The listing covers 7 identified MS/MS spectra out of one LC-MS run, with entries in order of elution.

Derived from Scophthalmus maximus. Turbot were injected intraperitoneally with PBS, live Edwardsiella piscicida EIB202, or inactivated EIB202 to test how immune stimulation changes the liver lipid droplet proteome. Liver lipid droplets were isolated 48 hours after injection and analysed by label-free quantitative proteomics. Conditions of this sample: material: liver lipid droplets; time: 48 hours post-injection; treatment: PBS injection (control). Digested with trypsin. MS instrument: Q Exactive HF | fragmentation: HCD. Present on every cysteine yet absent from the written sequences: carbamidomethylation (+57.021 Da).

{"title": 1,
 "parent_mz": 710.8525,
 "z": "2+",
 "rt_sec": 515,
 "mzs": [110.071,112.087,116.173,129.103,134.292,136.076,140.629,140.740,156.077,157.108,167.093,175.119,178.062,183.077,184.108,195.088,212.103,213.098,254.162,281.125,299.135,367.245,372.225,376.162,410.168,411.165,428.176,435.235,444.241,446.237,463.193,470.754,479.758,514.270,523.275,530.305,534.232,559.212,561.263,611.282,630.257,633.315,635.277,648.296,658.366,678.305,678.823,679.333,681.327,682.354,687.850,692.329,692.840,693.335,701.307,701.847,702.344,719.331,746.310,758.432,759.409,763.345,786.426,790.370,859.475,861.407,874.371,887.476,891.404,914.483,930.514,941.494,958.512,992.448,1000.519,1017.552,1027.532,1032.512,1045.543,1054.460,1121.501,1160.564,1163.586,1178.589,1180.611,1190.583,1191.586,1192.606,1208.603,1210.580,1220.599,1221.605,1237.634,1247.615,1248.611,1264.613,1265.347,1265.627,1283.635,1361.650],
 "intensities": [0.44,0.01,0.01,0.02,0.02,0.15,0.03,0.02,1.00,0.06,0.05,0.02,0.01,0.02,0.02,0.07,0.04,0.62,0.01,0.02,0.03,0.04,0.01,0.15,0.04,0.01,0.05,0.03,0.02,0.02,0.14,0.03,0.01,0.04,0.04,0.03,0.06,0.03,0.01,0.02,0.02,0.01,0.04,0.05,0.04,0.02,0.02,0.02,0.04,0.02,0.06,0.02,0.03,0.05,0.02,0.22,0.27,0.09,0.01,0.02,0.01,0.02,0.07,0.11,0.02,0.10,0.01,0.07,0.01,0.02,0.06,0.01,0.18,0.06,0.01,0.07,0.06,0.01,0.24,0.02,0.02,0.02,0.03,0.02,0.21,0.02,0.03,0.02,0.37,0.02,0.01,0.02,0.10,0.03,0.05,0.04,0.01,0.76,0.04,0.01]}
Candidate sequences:
1. RPIYQQTASYGH, near certain
Modifications: none | Formula: C63H93N19O19 | Matched intensity: 78% | Organism: Scophthalmus maximus | Peptide ends: one end was not made by the enzyme | Order not fixed by the main ion series: R1-P2
Ions assigned: 110.071 is immonium H | 112.087 is immonium R-NH3 | 136.076 is immonium Y | 156.077 is y1 | 195.088 is y2-H2O | 213.098 is y2 | 254.162 is b2 | 367.245 is b3 | 376.162 is y3 | 435.235 is b7-H2O²⁺ | 444.241 is b7²⁺ | 463.193 is y4 | 470.754 is b8-H2O²⁺ | 479.758 is b8²⁺ | 514.270 is b9-H2O²⁺ | 523.275 is b9²⁺ | 530.305 is b4 | 534.232 is y5 | 633.315 is b11²⁺ | 635.277 is y6 | 658.366 is b5 | 701.847 is precursor-H2O²⁺ | 702.344 is precursor-NH3²⁺ | 746.310 is y7-NH3 | 758.432 is a6 | 786.426 is b6 | 859.475 is a7 | 874.371 is y8-NH3 | 887.476 is b7 | 891.404 is y8 | 930.514 is a8 | 958.512 is b8 | 1017.552 is a9 | 1027.532 is b9-H2O | 1045.543 is b9 | 1054.460 is y9 | 1180.611 is a10 | 1191.586 is b10-NH3 | 1208.603 is b10 | 1237.634 is a11 | 1247.615 is b11-H2O | 1248.611 is b11-NH3 | 1265.627 is b11

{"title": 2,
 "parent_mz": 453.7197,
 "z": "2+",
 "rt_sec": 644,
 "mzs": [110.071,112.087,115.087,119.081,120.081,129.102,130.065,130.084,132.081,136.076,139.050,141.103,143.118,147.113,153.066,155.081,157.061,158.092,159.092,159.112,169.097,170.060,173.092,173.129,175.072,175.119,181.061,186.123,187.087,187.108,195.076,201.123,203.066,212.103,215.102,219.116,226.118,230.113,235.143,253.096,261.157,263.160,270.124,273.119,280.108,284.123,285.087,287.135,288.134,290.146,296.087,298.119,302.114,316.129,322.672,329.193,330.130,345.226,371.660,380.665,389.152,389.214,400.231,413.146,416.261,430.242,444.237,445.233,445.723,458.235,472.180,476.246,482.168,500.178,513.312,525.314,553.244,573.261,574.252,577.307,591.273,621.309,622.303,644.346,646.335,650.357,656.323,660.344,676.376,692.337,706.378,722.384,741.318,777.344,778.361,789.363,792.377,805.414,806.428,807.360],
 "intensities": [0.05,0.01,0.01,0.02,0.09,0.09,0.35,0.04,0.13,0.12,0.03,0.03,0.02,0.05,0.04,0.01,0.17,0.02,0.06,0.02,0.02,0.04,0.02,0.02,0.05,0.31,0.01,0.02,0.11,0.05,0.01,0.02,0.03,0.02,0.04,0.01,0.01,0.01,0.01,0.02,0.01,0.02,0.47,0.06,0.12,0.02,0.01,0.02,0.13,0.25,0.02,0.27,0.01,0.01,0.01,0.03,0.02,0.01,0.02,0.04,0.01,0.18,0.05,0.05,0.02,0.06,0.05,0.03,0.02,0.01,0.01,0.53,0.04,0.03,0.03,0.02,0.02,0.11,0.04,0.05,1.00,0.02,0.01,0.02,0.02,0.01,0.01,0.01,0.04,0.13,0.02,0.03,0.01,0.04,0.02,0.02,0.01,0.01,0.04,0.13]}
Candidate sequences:
1. VDDFTGPR, very likely
Modifications: none | Formula: C39H59N11O14 | Matched intensity: 14% | Organism: Scophthalmus maximus | Peptide ends: one end was not made by the enzyme | Order not fixed by the main ion series: G6-P7
Ions assigned: 112.087 is immonium R-NH3 | 120.081 is immonium F | 158.092 is y1-NH3 | 175.119 is y1 | 187.108 is a2 | 215.102 is b2 | 329.193 is y3 | 330.130 is b3 | 430.242 is y4 | 577.307 is y5 | 692.337 is y6 | 789.363 is y7-H2O | 807.360 is y7

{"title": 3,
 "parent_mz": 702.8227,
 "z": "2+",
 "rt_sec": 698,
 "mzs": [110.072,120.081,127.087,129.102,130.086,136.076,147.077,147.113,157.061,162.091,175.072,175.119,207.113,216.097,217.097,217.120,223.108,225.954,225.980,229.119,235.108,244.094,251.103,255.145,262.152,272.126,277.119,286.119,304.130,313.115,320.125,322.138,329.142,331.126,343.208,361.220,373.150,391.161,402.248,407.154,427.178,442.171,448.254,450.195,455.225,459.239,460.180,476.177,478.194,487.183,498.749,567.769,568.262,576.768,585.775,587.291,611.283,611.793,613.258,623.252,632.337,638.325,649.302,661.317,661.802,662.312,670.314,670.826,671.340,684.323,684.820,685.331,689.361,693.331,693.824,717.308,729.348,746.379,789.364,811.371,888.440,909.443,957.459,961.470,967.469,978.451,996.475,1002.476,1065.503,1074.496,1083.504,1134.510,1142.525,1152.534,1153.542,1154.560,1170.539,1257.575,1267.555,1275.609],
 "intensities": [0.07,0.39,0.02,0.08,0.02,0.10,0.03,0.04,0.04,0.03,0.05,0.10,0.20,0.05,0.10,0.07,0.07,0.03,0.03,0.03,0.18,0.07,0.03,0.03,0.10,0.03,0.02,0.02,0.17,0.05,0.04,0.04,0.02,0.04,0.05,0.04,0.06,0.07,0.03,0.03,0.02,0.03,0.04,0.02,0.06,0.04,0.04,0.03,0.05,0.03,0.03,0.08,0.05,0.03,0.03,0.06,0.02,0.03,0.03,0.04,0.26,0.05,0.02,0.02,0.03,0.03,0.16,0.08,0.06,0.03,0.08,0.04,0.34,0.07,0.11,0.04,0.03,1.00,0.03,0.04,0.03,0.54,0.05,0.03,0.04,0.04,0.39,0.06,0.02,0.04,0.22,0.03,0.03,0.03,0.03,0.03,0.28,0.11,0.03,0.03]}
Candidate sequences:
1. FSSSSYGGPSSVSR, near certain
Modifications: none | Formula: C59H89N17O23 | Matched intensity: 68% | Peptide ends: one end was not made by the enzyme | Order not fixed by the main ion series: P9-S10
Ions assigned: 120.081 is immonium F | 136.076 is immonium Y | 147.077 is SS-CO internal | 157.061 is SS-H2O internal | 175.072 is SS internal | 175.119 is y1 | 207.113 is a2 | 217.097 is b2-H2O | 223.108 is SY-CO internal | 235.108 is b2 | 251.103 is SY internal | 262.152 is y2 | 272.126 is PSS internal | 304.130 is b3-H2O | 322.138 is b3 | 343.208 is y3-H2O | 361.220 is y3 | 391.161 is b4-H2O | 448.254 is y4 | 455.225 is y9²⁺ | 478.194 is b5-H2O | 576.768 is y12-H2O²⁺ | 585.775 is y12²⁺ | 632.337 is y6 | 671.340 is y7-H2O | 689.361 is y7 | 693.824 is precursor-H2O²⁺ | 729.348 is y8-NH3 | 746.379 is y8 | 909.443 is y9 | 996.475 is y10 | 1065.503 is y11-H2O | 1083.504 is y11 | 1152.534 is y12-H2O | 1153.542 is y12-H2O M+1 | 1170.539 is y12 | 1257.575 is y13

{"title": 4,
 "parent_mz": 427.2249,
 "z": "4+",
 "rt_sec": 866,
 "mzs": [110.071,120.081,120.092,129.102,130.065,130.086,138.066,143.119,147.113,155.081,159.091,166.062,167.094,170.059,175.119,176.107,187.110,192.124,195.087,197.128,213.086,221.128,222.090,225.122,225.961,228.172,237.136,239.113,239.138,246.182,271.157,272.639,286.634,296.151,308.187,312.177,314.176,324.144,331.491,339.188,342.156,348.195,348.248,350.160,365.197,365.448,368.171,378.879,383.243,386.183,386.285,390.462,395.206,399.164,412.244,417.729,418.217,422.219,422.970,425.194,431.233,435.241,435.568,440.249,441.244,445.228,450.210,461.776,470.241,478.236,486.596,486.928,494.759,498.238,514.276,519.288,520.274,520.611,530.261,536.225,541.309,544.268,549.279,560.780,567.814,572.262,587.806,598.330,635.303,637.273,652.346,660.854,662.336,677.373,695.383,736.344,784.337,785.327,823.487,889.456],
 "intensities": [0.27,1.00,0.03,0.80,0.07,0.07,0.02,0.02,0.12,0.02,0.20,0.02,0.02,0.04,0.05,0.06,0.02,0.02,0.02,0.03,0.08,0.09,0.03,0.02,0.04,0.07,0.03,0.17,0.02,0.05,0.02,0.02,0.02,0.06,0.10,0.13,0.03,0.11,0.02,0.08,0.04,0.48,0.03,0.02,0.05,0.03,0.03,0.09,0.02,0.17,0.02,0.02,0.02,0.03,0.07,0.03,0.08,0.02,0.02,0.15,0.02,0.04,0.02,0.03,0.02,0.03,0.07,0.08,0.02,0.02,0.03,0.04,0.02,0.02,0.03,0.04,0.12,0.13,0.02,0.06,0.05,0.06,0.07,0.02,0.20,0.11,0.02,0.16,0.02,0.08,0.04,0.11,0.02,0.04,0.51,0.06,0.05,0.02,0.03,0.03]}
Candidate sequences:
1. FTHWPDVKPGSAHVK, near certain
Modifications: none | Formula: C80H116N22O20 | Matched intensity: 82% | Organism: Scophthalmus maximus | Peptide ends: one end was not made by the enzyme | Order not fixed by the main ion series: S11-A12
Ions assigned: 110.071 is immonium H | 120.081 is immonium F | 129.102 is y1-H2O | 130.086 is y1-NH3 | 147.113 is y1 | 155.081 is PG internal | 159.091 is immonium W | 192.124 is y3²⁺ | 213.086 is PD internal | 221.128 is a2 | 228.172 is y2-H2O | 237.136 is HV internal | 239.113 is TH internal | 246.182 is y2 | 271.157 is y5²⁺ | 286.634 is b4²⁺ | 296.151 is HW-CO internal | 308.187 is y9³⁺ | 324.144 is HW internal | 339.188 is y7-H2O²⁺ | 348.195 is y7²⁺ | 365.197 is y13⁴⁺ | 365.448 is y13⁴⁺ M+1 | 368.171 is b3-H2O | 378.879 is y11³⁺ | 383.243 is y3 | 386.183 is b3 | 395.206 is SAHV internal | 399.164 is WPD internal | 412.244 is y8²⁺ | 422.970 is precursor-NH3⁴⁺ | 425.194 is THW internal | 440.249 is PDVK internal | 450.210 is PGSAH internal | 461.776 is y9²⁺ | 486.596 is y13³⁺ | 486.928 is y13³⁺ M+1 | 498.238 is WPDV internal | 519.288 is y10²⁺ | 520.274 is y14³⁺ | 520.611 is y14³⁺ M+1 | 536.225 is HWPD internal | 541.309 is y5 | 544.268 is a4 | 549.279 is PGSAHV internal | 567.814 is y11²⁺ | 572.262 is b4 | 598.330 is y6 | 652.346 is y12-NH3²⁺ | 660.854 is y12²⁺ | 662.336 is b12²⁺ | 677.373 is y7-H2O | 695.383 is y7 | 784.337 is b6 | 823.487 is y8

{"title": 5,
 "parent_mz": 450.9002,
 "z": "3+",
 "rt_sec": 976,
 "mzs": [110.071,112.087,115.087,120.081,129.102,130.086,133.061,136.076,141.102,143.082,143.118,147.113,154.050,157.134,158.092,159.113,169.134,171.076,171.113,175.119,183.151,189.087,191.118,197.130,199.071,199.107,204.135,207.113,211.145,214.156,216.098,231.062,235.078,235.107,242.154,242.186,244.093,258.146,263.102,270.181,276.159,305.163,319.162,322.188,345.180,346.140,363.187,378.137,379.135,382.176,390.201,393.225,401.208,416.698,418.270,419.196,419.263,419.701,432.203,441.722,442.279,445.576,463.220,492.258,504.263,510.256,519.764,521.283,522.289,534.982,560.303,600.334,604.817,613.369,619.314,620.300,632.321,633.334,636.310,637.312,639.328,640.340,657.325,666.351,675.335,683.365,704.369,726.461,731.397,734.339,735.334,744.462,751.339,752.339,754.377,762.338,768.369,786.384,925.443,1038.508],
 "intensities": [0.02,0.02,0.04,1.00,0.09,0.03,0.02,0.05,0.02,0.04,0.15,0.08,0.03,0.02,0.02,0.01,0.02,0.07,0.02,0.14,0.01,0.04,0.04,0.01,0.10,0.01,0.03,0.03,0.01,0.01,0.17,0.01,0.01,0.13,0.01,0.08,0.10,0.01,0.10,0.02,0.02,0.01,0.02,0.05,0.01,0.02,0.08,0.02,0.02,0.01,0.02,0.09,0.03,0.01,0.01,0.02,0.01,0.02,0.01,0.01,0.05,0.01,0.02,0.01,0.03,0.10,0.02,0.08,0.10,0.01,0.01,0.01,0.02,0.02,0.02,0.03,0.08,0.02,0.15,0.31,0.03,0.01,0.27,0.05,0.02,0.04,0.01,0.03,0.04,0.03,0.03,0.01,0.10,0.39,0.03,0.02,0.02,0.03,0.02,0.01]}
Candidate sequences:
1. AAGILSYDKPCR, very likely
Modifications: only the fixed ones | Formula: C58H95N17O18S | Matched intensity: 13% | Peptide ends: one end was not made by the enzyme | Order not fixed by the main ion series: G3-I4, P10-C11
Ions assigned: 112.087 is immonium R-NH3 | 115.087 is a2 | 136.076 is immonium Y | 143.082 is b2 | 158.092 is y1-NH3 | 175.119 is y1 | 419.701 is y6²⁺ | 432.203 is y3 | 463.220 is y7²⁺ | 519.764 is y8²⁺ | 560.303 is y4 | 604.817 is y10²⁺ | 640.340 is y11²⁺ | 657.325 is y5-H2O | 675.335 is y5 | 925.443 is y7 | 1038.508 is y8

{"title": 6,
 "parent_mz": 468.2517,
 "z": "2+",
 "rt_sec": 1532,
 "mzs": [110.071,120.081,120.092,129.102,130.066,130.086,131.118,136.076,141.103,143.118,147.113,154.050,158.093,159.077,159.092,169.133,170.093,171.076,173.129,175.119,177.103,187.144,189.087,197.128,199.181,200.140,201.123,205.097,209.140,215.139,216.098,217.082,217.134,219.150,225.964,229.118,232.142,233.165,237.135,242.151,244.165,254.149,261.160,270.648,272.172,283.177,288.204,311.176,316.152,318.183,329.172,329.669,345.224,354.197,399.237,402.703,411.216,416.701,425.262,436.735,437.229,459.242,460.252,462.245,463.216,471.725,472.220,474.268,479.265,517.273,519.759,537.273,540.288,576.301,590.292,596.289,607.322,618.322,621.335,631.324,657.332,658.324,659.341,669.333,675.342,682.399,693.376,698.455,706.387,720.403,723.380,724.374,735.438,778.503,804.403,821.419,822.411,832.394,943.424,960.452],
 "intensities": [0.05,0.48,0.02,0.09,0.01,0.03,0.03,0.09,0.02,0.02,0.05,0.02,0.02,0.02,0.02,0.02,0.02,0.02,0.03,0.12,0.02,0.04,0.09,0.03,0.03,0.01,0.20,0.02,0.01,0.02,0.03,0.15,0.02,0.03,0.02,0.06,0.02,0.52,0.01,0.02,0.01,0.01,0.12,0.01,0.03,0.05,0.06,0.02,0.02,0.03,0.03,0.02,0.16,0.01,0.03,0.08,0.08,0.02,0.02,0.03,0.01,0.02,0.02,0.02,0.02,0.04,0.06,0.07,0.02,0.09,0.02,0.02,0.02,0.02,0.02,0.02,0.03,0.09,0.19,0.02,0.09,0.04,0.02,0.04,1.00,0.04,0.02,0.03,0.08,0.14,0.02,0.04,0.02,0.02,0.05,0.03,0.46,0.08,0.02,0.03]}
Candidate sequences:
1. IFGTGDLGR, near certain
Modifications: none | Formula: C41H66N12O13 | Matched intensity: 58% | Peptide ends: one end was not made by the enzyme | Order not fixed by the main ion series: none
Ions assigned: 120.081 is immonium F | 158.093 is y1-NH3 | 159.077 is GT internal | 175.119 is y1 | 177.103 is FG-CO internal | 201.123 is DL-CO internal | 205.097 is FG internal | 216.098 is GTG internal | 229.118 is DL internal | 232.142 is y2 | 233.165 is a2 | 261.160 is b2 | 318.183 is b3 | 329.172 is y7-H2O²⁺ | 345.224 is y3 | 402.703 is y8-H2O²⁺ | 459.242 is precursor-H2O²⁺ | 460.252 is y4 | 517.273 is y5 | 618.322 is y6 | 657.332 is y7-H2O | 675.342 is y7 | 804.403 is y8-H2O | 822.411 is y8

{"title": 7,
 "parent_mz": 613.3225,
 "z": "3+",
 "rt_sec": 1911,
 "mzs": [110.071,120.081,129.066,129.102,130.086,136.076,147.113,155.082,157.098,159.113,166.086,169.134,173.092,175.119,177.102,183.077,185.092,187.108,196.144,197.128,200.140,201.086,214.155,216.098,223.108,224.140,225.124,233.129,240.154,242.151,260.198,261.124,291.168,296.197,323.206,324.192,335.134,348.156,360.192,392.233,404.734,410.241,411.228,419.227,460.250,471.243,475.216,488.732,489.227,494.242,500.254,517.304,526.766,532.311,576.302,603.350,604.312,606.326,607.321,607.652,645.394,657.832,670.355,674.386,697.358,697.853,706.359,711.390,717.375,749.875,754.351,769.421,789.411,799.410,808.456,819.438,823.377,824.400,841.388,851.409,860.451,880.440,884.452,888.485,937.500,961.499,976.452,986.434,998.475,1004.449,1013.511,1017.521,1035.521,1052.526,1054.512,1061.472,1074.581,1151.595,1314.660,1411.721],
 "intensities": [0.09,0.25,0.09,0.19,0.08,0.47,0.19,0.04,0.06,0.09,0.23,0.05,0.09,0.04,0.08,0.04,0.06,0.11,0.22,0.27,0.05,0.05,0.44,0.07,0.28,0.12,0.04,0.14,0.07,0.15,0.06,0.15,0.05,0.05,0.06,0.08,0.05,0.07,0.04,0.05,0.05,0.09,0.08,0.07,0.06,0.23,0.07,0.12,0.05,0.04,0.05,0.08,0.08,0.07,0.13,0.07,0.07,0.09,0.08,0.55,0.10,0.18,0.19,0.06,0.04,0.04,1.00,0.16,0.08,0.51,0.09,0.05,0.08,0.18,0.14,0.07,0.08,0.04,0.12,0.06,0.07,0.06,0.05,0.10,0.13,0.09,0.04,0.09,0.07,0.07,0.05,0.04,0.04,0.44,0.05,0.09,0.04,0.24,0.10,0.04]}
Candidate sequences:
1. EATNPIHLTADAALQSGK isolated at M+1, very likely
Modifications: none | Formula: C78H129N23O28 | Matched intensity: 14% | Organism: Scophthalmus maximus | Order not fixed by the main ion series: E1-A2, T3-N4, P5-I6, S16-G17
Ions assigned: 110.071 is immonium H | 129.102 is y1-H2O | 130.086 is y1-NH3 | 147.113 is y1 | 173.092 is a2 | 183.077 is b2-H2O | 187.108 is y2-NH3 | 201.086 is b2 | 291.168 is y3 | 419.227 is y4 | 532.311 is y5 | 603.350 is y6 | 606.326 is y12²⁺ | 674.386 is y7 | 711.390 is y14²⁺ | 789.411 is y8 | 860.451 is y9 | 961.499 is y10 | 1074.581 is y11